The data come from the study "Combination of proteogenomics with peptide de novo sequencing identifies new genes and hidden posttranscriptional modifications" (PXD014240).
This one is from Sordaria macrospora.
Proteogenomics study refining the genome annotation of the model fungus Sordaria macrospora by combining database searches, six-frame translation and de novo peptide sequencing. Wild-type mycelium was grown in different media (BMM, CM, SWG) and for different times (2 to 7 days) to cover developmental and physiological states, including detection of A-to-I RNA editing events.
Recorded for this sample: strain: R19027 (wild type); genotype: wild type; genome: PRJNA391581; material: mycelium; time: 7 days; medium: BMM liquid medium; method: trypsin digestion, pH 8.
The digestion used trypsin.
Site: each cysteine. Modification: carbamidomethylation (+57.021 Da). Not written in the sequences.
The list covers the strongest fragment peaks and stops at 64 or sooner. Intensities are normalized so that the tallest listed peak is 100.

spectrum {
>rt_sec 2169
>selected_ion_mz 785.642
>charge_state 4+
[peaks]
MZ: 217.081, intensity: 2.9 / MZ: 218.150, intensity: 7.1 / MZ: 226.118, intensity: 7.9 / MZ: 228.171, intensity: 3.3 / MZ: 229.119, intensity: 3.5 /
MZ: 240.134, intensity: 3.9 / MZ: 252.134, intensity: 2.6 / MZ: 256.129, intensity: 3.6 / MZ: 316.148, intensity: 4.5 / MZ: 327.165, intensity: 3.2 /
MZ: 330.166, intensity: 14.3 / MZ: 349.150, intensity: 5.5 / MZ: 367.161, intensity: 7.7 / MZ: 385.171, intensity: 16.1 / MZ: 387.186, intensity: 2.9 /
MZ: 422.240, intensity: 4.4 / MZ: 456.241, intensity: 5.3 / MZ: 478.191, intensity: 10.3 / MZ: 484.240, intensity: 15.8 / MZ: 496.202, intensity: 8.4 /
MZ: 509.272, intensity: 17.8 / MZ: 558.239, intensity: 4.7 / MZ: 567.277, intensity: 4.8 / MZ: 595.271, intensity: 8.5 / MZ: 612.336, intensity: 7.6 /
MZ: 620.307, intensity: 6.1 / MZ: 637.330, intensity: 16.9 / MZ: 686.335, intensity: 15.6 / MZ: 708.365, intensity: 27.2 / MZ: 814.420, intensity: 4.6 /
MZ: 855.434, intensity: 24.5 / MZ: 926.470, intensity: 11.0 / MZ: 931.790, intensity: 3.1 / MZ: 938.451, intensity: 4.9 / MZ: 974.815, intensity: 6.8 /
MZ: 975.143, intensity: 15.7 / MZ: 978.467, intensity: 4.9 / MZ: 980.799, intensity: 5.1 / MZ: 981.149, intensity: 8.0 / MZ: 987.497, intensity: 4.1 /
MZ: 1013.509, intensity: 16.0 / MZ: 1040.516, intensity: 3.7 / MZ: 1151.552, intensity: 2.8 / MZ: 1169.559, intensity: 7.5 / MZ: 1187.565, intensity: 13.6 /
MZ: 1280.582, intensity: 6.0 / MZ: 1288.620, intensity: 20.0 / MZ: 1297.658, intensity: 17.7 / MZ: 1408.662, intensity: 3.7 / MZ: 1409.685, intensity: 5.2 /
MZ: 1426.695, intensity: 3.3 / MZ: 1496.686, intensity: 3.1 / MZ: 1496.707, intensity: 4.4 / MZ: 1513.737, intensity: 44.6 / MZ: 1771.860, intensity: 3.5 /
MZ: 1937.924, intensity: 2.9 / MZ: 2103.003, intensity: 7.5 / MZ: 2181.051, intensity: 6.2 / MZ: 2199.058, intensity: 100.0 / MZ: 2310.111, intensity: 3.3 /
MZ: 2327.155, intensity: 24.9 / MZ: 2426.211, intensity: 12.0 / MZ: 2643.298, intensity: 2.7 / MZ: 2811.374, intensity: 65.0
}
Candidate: TVEPASEVKPTTEEKPQTSSSAFAQSGFAK
Reliability: 99%
Mods: none | Explained intensity: 70% | Bond coverage: 15 of 29 | Organism: Sordaria macrospora | Order not fixed by the main ion series: T1-E3, P4-E7, P10-K15, P16-Q17, G27-F28, A29-K30
Annotation: 218.150 is y2+, 422.240 is y4+, 509.272 is y5+, 637.330 is y6+, 708.365 is y7+, 855.434 is y8+, 926.470 is y9+, 1013.509 is y10+, 1187.565 is y12+, 1288.620 is y13+, 1513.737 is y15+, 2199.058 is y21+, 2327.155 is y22+, 2426.211 is y23+, 330.166 is b3+, 974.815 is b28+++, 620.307 is y6-NH3+, 1169.559 is y12-H2O+, 1496.707 is y15-NH3+, 2181.051 is y21-H2O+, 2310.111 is y22-NH3+, 567.277 is b6-H2O+, 217.081 is int SE, 226.118 is int PQ, 228.171 is int VK, 229.119 is int VE, 256.129 is int PAS, 316.148 is int SEV, 327.165 is int PQT, 385.171 is int EPAS, 387.186 is int EEK, 484.240 is int EEKP, 558.239 is int PTTEE, 612.336 is int PASEVK, 686.335 is int PTTEEK, 975.143 is b28+++ M+1